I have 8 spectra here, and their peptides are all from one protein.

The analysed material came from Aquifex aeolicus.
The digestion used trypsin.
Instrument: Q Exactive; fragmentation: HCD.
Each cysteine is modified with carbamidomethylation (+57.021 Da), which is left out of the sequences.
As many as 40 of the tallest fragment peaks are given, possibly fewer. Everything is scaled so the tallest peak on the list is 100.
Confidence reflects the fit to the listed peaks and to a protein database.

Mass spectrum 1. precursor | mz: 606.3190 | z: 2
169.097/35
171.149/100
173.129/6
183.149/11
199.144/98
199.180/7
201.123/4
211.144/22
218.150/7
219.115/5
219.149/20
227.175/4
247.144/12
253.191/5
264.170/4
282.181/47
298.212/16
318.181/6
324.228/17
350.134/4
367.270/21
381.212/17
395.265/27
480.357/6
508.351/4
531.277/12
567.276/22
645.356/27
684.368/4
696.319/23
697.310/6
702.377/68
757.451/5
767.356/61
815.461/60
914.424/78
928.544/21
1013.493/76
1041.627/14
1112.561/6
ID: VVVFAEGEYAK
P(correct): 99%
Alternative assignments: none found
Fragment matches:
169.097/35 = none
171.149/100 = a(2)
173.129/6 = none
183.149/11 = none
199.144/98 = b(2)
199.180/7 = none
201.123/4 = y(2)-NH3
211.144/22 = none
218.150/7 = y(2)
219.115/5 = none
219.149/20 = internal VF-CO
227.175/4 = none
247.144/12 = internal VF
253.191/5 = none
264.170/4 = none
282.181/47 = none
298.212/16 = b(3)
318.181/6 = internal VFA
324.228/17 = none
350.134/4 = internal GEY
367.270/21 = none
381.212/17 = y(3)
395.265/27 = none
480.357/6 = none
508.351/4 = none
531.277/12 = none
567.276/22 = y(5)
645.356/27 = b(6)
684.368/4 = b(7)-H2O
696.319/23 = y(6)
697.310/6 = none
702.377/68 = b(7)
757.451/5 = none
767.356/61 = y(7)
815.461/60 = none
914.424/78 = y(8)
928.544/21 = none
1013.493/76 = y(9)
1041.627/14 = none
1112.561/6 = y(10)
Likely co-fragmented peptide: APLIIGPGGSTVK, 2+, precursor 605.36. Ions: 169.097 = b(2) | 282.181 = b(3) | 395.265 = b(4) | 508.351 = b(5) | 815.461 = y(9) | 928.544 = y(10) | 1041.627 = y(11)

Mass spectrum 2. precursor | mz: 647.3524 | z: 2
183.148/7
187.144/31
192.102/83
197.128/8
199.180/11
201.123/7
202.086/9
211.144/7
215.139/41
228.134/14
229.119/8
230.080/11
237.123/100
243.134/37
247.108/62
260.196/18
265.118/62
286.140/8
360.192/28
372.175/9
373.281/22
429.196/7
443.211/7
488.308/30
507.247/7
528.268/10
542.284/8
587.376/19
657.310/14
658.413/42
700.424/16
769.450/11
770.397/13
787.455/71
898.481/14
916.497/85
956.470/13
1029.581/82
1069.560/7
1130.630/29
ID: YTLEEAVDLLK
P(correct): 99%
Alternative assignments: none found
Fragment matches:
183.148/7 = none
187.144/31 = internal TL-CO
192.102/83 = none
197.128/8 = internal TL-H2O
199.180/11 = none
201.123/7 = internal DL-CO
202.086/9 = none
211.144/7 = none
215.139/41 = internal TL
228.134/14 = none
229.119/8 = internal DL
230.080/11 = none
237.123/100 = a(2)
243.134/37 = internal LE
247.108/62 = b(2)-H2O
260.196/18 = y(2)
265.118/62 = b(2)
286.140/8 = internal AVD
360.192/28 = b(3)-H2O
372.175/9 = internal LEE
373.281/22 = y(3)
429.196/7 = internal EEAV
443.211/7 = internal LEEA
488.308/30 = y(4)
507.247/7 = b(4)
528.268/10 = none
542.284/8 = none
587.376/19 = y(5)
657.310/14 = none
658.413/42 = y(6)
700.424/16 = none
769.450/11 = y(7)-H2O
770.397/13 = none
787.455/71 = y(7)
898.481/14 = y(8)-H2O
916.497/85 = y(8)
956.470/13 = none
1029.581/82 = y(9)
1069.560/7 = none
1130.630/29 = y(10)

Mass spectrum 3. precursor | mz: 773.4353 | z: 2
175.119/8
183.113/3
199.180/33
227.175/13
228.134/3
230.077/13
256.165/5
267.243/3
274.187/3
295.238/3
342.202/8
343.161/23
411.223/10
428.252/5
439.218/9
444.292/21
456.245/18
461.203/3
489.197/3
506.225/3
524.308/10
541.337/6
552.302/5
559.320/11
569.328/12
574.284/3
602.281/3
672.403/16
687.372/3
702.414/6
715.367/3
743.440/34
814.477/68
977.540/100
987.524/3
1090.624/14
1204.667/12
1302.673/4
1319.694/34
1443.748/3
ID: LIDNLYAAIDAVVR
P(correct): 99%
Alternative assignments: none found
Fragment matches:
175.119/8 = y(1)
183.113/3 = none
199.180/33 = a(2)
227.175/13 = b(2)
228.134/3 = internal NL
230.077/13 = internal DN
256.165/5 = internal AAI
267.243/3 = none
274.187/3 = y(2)
295.238/3 = none
342.202/8 = b(3)
343.161/23 = internal IDN
411.223/10 = none
428.252/5 = a(4)
439.218/9 = b(4)-NH3
444.292/21 = y(4)
456.245/18 = b(4)
461.203/3 = none
489.197/3 = none
506.225/3 = internal DNLY
524.308/10 = none
541.337/6 = a(5)
552.302/5 = b(5)-NH3
559.320/11 = y(5)
569.328/12 = b(5)
574.284/3 = none
602.281/3 = none
672.403/16 = y(6)
687.372/3 = none
702.414/6 = none
715.367/3 = b(6)-NH3
743.440/34 = y(7)
814.477/68 = y(8)
977.540/100 = y(9)
987.524/3 = none
1090.624/14 = y(10)
1204.667/12 = y(11)
1302.673/4 = y(12)-NH3
1319.694/34 = y(12)
1443.748/3 = none

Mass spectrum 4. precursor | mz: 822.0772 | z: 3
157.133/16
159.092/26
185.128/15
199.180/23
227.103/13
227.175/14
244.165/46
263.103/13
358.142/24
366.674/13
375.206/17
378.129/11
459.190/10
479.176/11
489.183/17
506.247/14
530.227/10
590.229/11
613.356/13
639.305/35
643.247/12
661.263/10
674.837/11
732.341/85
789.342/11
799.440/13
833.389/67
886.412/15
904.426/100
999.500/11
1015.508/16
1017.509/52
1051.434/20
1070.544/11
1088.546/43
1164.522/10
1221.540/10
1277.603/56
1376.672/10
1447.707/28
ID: ILKEEWTDFDVAIATPEMMPK
P(correct): 99%
Alternative assignments: none found
Fragment matches:
157.133/16 = internal AI-CO
159.092/26 = Imm-W
185.128/15 = internal AI
199.180/23 = a(2)
227.103/13 = internal PE
227.175/14 = b(2)
244.165/46 = y(2)
263.103/13 = internal DF
358.142/24 = internal PEM
366.674/13 = y(6)(2+)
375.206/17 = y(3)
378.129/11 = internal DFD
459.190/10 = internal TPEM
479.176/11 = internal TDFD
489.183/17 = internal PEMM
506.247/14 = y(4)
530.227/10 = none
590.229/11 = none
613.356/13 = b(5)
639.305/35 = b(10)(2+)
643.247/12 = none
661.263/10 = none
674.837/11 = none
732.341/85 = y(6)
789.342/11 = none
799.440/13 = b(6)
833.389/67 = y(7)
886.412/15 = y(8)-H2O
904.426/100 = y(8)
999.500/11 = y(9)-H2O
1015.508/16 = b(8)
1017.509/52 = y(9)
1051.434/20 = none
1070.544/11 = y(10)-H2O
1088.546/43 = y(10)
1164.522/10 = none
1221.540/10 = none
1277.603/56 = b(10)
1376.672/10 = b(11)
1447.707/28 = b(12)

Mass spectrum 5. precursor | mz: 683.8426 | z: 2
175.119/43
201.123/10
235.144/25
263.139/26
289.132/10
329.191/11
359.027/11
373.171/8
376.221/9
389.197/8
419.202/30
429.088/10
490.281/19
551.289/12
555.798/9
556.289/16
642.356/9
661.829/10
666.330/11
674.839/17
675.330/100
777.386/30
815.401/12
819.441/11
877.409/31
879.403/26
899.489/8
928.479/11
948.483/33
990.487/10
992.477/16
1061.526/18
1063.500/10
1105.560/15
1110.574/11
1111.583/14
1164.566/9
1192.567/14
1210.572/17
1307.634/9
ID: RFDETVELAMR
P(correct): 99%
Alternative assignments: none found
Fragment matches:
175.119/43 = y(1)
201.123/10 = internal TV
235.144/25 = none
263.139/26 = none
289.132/10 = y(2)-NH3
329.191/11 = none
359.027/11 = none
373.171/8 = none
376.221/9 = none
389.197/8 = none
419.202/30 = b(3)
429.088/10 = none
490.281/19 = y(4)
551.289/12 = none
555.798/9 = none
556.289/16 = none
642.356/9 = none
661.829/10 = none
666.330/11 = none
674.839/17 = p-H2O(2+)
675.330/100 = p-NH3(2+)
777.386/30 = none
815.401/12 = none
819.441/11 = y(7)
877.409/31 = b(7)
879.403/26 = none
899.489/8 = none
928.479/11 = none
948.483/33 = y(8)
990.487/10 = b(8)
992.477/16 = none
1061.526/18 = b(9)
1063.500/10 = y(9)
1105.560/15 = none
1110.574/11 = none
1111.583/14 = none
1164.566/9 = a(10)
1192.567/14 = b(10)
1210.572/17 = y(10)
1307.634/9 = none

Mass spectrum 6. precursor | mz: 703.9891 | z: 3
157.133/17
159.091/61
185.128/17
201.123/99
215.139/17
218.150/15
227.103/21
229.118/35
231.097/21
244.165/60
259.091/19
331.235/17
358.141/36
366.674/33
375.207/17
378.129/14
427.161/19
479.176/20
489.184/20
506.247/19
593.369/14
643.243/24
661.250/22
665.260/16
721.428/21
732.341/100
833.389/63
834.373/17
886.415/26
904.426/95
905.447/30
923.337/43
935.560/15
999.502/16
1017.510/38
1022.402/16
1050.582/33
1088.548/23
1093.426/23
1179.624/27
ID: EEWTDFDVAIATPEMMPK
P(correct): 99%
Alternative assignments: none found
Fragment matches:
157.133/17 = internal AI-CO
159.091/61 = Imm-W
185.128/17 = internal AI
201.123/99 = none
215.139/17 = none
218.150/15 = none
227.103/21 = internal PE
229.118/35 = none
231.097/21 = a(2)
244.165/60 = y(2)
259.091/19 = b(2)
331.235/17 = none
358.141/36 = internal PEM
366.674/33 = y(6)(2+)
375.207/17 = y(3)
378.129/14 = internal DFD
427.161/19 = b(3)-H2O
479.176/20 = internal TDFD
489.184/20 = internal PEMM
506.247/19 = y(4)
593.369/14 = none
643.243/24 = b(5)-H2O
661.250/22 = b(5)
665.260/16 = none
721.428/21 = none
732.341/100 = y(6)
833.389/63 = y(7)
834.373/17 = none
886.415/26 = y(8)-H2O
904.426/95 = y(8)
905.447/30 = none
923.337/43 = b(7)
935.560/15 = none
999.502/16 = y(9)-H2O
1017.510/38 = y(9)
1022.402/16 = b(8)
1050.582/33 = none
1088.548/23 = y(10)
1093.426/23 = none
1179.624/27 = none
Likely co-fragmented peptide: DLEDTLQYVLAK, 2+, precursor 704.37. Ions: 218.150 = y(2) | 229.118 = b(2) | 331.235 = y(3) | 593.369 = y(5) | 721.428 = y(6) | 935.560 = y(8) | 1050.582 = y(9) | 1179.624 = y(10)

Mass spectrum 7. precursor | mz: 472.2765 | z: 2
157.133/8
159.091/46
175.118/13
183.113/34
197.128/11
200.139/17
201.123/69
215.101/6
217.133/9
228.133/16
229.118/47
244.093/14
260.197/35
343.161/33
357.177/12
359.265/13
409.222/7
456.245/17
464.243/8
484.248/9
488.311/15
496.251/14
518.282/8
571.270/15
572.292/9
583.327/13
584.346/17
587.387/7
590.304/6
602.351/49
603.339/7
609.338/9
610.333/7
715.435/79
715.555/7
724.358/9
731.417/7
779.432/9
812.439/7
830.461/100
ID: LDINEVLK
P(correct): 99%
Alternative assignments: none found
Fragment matches:
157.133/8 = none
159.091/46 = none
175.118/13 = none
183.113/34 = none
197.128/11 = none
200.139/17 = internal IN-CO
201.123/69 = a(2)
215.101/6 = none
217.133/9 = none
228.133/16 = internal IN
229.118/47 = b(2)
244.093/14 = internal NE
260.197/35 = y(2)
343.161/33 = internal DIN
357.177/12 = internal INE
359.265/13 = y(3)
409.222/7 = none
456.245/17 = b(4)
464.243/8 = none
484.248/9 = none
488.311/15 = y(4)
496.251/14 = none
518.282/8 = none
571.270/15 = none
572.292/9 = none
583.327/13 = none
584.346/17 = y(5)-H2O
587.387/7 = none
590.304/6 = none
602.351/49 = y(5)
603.339/7 = none
609.338/9 = none
610.333/7 = none
715.435/79 = y(6)
715.555/7 = none
724.358/9 = none
731.417/7 = none
779.432/9 = b(7)-H2O
812.439/7 = none
830.461/100 = y(7)

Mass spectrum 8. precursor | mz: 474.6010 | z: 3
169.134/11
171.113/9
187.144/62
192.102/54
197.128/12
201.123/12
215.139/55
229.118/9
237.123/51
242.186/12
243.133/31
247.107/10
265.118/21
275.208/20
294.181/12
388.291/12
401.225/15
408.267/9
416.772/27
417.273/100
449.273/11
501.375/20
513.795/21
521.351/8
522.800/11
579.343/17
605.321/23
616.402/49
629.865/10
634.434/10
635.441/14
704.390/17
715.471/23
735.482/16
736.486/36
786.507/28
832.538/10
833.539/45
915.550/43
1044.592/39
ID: YTLEEAVDLLKK
P(correct): 99%
Alternative assignments: none found
Fragment matches:
169.134/11 = none
171.113/9 = none
187.144/62 = none
192.102/54 = none
197.128/12 = none
201.123/12 = none
215.139/55 = none
229.118/9 = none
237.123/51 = a(2)
242.186/12 = none
243.133/31 = none
247.107/10 = b(2)-H2O
265.118/21 = b(2)
275.208/20 = y(2)
294.181/12 = none
388.291/12 = y(3)
401.225/15 = none
408.267/9 = none
416.772/27 = none
417.273/100 = none
449.273/11 = y(8)-H2O(2+)
501.375/20 = y(4)
513.795/21 = y(9)-H2O(2+)
521.351/8 = none
522.800/11 = y(9)(2+)
579.343/17 = y(10)(2+)
605.321/23 = none
616.402/49 = y(5)
629.865/10 = y(11)(2+)
634.434/10 = none
635.441/14 = none
704.390/17 = none
715.471/23 = y(6)
735.482/16 = none
736.486/36 = none
786.507/28 = y(7)
832.538/10 = none
833.539/45 = none
915.550/43 = y(8)
1044.592/39 = y(9)

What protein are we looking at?
Large ribosomal subunit protein uL1 (rplA, O67759).

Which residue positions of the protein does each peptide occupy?
YTLEEAVDLLK (21-31), YTLEEAVDLLKK (21-32), RFDETVELAMR (40-50), VVVFAEGEYAK (78-88), ILKEEWTDFDVAIATPEMMPK (107-127), EEWTDFDVAIATPEMMPK (110-127), LIDNLYAAIDAVVR (189-202), LDINEVLK (228-235).

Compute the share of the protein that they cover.
77 of 242 residues (32%).